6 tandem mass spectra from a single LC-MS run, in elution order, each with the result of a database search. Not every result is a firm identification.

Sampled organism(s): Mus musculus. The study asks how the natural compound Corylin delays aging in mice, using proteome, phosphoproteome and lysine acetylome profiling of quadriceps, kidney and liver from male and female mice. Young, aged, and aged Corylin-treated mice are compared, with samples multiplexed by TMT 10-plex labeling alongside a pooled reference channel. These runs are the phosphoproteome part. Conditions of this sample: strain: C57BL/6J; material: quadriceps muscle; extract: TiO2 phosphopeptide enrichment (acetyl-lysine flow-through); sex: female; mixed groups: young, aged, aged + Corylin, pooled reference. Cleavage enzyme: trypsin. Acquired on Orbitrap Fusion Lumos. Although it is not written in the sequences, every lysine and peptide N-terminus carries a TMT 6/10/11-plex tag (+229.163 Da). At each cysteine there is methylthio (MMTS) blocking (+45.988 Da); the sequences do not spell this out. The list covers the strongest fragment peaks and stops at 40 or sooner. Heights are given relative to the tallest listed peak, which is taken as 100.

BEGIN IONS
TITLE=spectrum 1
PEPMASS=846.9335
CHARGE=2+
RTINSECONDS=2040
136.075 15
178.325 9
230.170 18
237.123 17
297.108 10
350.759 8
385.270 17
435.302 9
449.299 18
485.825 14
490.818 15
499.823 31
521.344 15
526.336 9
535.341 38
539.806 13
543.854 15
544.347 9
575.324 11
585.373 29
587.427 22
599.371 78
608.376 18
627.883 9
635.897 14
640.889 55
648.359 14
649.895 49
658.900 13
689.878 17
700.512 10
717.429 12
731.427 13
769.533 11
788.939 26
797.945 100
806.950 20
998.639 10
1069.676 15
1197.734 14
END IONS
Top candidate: KIS[Phospho]QTAQTYD
Match probability: 98%
Explained intensity: 58%
Source protein: Ryanodine receptor 1 (Ryr1, E9PZQ0)
Species: Mus musculus
Cleavage: one end was not made by the enzyme
Order taken from the database: S3-Q7, Y9-D10
Marked peaks:
297.11	y2
587.43	b1
700.51	b2
648.36	b7++
769.53	b3-H3PO4
998.64	b5-H3PO4
499.82	b5-H3PO4++
539.81	b5-H2O++
1069.68	b6-H3PO4
535.34	b6-H3PO4++
575.32	b6-H2O++
1197.73	b7-H3PO4
599.37	b7-H3PO4++
649.90	b8-H3PO4++
689.88	b8-H2O++
731.43	b9-H3PO4++
797.95	parent-H3PO4++
136.08	Y immonium
230.17	tag ion

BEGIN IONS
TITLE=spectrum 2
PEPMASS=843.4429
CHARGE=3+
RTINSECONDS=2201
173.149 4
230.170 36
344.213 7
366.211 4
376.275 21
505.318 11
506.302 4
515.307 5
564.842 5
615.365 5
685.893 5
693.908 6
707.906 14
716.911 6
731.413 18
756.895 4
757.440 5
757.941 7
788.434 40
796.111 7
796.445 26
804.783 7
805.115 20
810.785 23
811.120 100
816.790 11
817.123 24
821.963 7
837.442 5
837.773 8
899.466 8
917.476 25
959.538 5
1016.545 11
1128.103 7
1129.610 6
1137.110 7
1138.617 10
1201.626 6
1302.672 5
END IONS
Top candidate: NTSKGTVT[Phospho]GQVQ[Deamidated]GPEEK
Match probability: 85%
Could also be: anything else (15%)
Explained intensity: 51%
Source protein: Acylphosphatase-2 (Acyp2, P56375)
Species: Mus musculus
Order taken from the database: T2-T8, G9-Q10, P14-E15
Marked peaks:
376.28	y1
505.32	y2
731.41	y4
366.21	y4++
788.43	y5
917.48	y6
1016.55	y7
1201.63	y9
344.21	b1
756.90	b10++
899.47	b13++
515.31	b6-H2O++
564.84	b7-H2O++
615.37	b8-H3PO4++
707.91	b10-H3PO4++
757.44	b11-H3PO4++
821.96	b12-H3PO4++
810.79	parent-H3PO4+++
837.44	parent-H2O+++
837.77	parent-NH3+++
230.17	tag ion
757.94	b11-H3PO4++ isotope

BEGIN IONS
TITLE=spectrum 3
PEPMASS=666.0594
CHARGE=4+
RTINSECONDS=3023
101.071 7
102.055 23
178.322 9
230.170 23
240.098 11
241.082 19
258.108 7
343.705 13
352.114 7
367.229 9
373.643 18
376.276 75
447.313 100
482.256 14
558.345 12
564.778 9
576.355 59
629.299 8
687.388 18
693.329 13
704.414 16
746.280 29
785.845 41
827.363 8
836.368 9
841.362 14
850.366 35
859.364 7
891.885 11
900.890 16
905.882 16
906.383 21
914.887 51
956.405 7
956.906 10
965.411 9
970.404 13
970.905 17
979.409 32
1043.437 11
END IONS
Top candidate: HDCDLLREQYEEEQEAK and a sodium ion in place of a proton (+21.982 Da), position not fixed by the fragments
Match probability: 90%
Marked peaks:
376.28	y1
447.31	y2
576.36	y3
704.41	y4
367.23	b1
482.26	b2
746.28	b4
373.64	b4++
859.36	b5
564.78	b7++
629.30	b8++
693.33	b9++
850.37	b11++
914.89	b12++
979.41	b13++
1043.44	b14++
558.35	y3-H2O
687.39	y4-NH3
343.71	y4-H2O++
905.88	b12-H2O++
906.38	b12-NH3++
970.40	b13-H2O++
970.91	b13-NH3++
240.10	EQ-H2O internal
258.11	EQ internal
101.07	Q immonium
102.06	E immonium
230.17	tag ion

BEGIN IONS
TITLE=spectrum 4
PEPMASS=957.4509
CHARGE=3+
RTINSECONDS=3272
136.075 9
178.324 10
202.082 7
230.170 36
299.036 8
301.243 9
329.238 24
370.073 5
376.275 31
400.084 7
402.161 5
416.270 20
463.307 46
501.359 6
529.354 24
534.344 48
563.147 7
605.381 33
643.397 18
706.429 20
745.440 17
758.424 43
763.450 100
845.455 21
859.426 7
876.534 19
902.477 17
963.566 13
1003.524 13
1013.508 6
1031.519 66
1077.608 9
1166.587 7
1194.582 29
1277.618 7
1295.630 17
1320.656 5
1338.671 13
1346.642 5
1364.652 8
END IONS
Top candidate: VSINDSGEYTCM[Oxidation]AENSIGTAASK as its M+2 isotope
Match probability: 95%
Explained intensity: 91%
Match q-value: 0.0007
Source protein: Titin (Ttn, A2ASS6)
Species: Mus musculus
Order taken from the database: C11-E14
Marked peaks:
376.28	y1
463.31	y2
534.34	y3
605.38	y4
706.43	y5
763.45	y6
876.53	y7
963.57	y8
1077.61	y9
329.24	b1
416.27	b2
529.35	b3
643.40	b4
758.42	b5
845.46	b6
902.48	b7
1031.52	b8
1194.58	b9
1295.63	b10
745.44	y6-H2O
1013.51	b8-H2O
1277.62	b10-H2O
301.24	a1
501.36	a3
1003.52	a8
1166.59	a9
202.08	NS internal
402.16	AENS internal
136.08	Y immonium
230.17	tag ion

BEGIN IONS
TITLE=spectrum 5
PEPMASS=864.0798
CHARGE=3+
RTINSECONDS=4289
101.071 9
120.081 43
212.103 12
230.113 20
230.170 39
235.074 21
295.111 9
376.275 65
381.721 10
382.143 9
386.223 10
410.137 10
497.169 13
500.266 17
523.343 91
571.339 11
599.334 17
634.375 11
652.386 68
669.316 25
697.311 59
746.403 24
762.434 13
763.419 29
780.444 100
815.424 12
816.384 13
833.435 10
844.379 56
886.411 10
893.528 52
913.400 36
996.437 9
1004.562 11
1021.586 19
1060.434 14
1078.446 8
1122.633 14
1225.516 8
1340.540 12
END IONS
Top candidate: SS[Phospho]NVFSM[Oxidation]FDQTQIQEFK
Match probability: 80%
Could also be: S[Phospho]SNVFSM[Oxidation]FDQTQIQEFK (20%)
The peaks do not settle the modification site.
Source protein: Myosin regulatory light chain 11 (Myl11, P97457)
Species: Mus musculus
Marked peaks (best match):
376.28	y1
523.34	y2
652.39	y3
780.44	y4
893.53	y5
1021.59	y6
1122.63	y7
697.31	b4
844.38	b5
1078.45	b7
1225.52	b8
1340.54	b9
634.38	y3-H2O
762.43	y4-H2O
763.42	y4-NH3
381.72	y4-H2O++
1004.56	y6-NH3
386.22	b2-H3PO4
500.27	b3-H3PO4
599.33	b4-H3PO4
746.40	b5-H3PO4
833.44	b6-H3PO4
913.40	b6-H2O
1060.43	b7-H2O
669.32	a4
816.38	a5
212.10	QT-H2O internal
230.11	QT internal
235.07	SM[Oxidation] internal
295.11	M[Oxidation]F internal
382.14	FSM[Oxidation] internal
410.14	M[Oxidation]FD internal
497.17	SM[Oxidation]FD internal
101.07	Q immonium
120.08	F immonium
230.17	tag ion

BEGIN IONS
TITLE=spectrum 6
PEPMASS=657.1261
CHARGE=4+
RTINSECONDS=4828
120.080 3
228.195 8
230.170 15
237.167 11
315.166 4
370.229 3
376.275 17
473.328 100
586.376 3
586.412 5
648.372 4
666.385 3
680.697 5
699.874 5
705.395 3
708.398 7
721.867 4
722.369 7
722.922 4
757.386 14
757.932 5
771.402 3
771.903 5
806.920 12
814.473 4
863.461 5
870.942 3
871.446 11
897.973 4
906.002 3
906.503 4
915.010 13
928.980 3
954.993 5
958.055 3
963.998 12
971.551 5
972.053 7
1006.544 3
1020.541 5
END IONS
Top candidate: AS[Phospho]ASSTNLKDVLSNLIPK
Match probability: 35%
Could also be: ASASS[Phospho]TNLKDVLSNLIPK (25%); ASAS[Phospho]STNLKDVLSNLIPK (20%); ASASST[Phospho]NLKDVLSNLIPK (15%)
The peaks do not settle the modification site.
Source protein: Citrate synthase, mitochondrial (Cs, Q9CZU6)
Species: Mus musculus
Marked peaks (best match):
376.28	y1
473.33	y2
237.17	y2++
586.41	y3
699.87	b9++
757.39	b10++
806.92	b11++
863.46	b12++
964.00	b14++
1020.54	b15++
370.23	b2-H3PO4
708.40	b10-H3PO4++
757.93	b11-H3PO4++
814.47	b12-H3PO4++
897.97	b13-H2O++
915.01	b14-H3PO4++
954.99	b14-H2O++
971.55	b15-H3PO4++
315.17	LSN internal
586.38	LKD internal
230.17	tag ion
972.05	b15-H3PO4++ isotope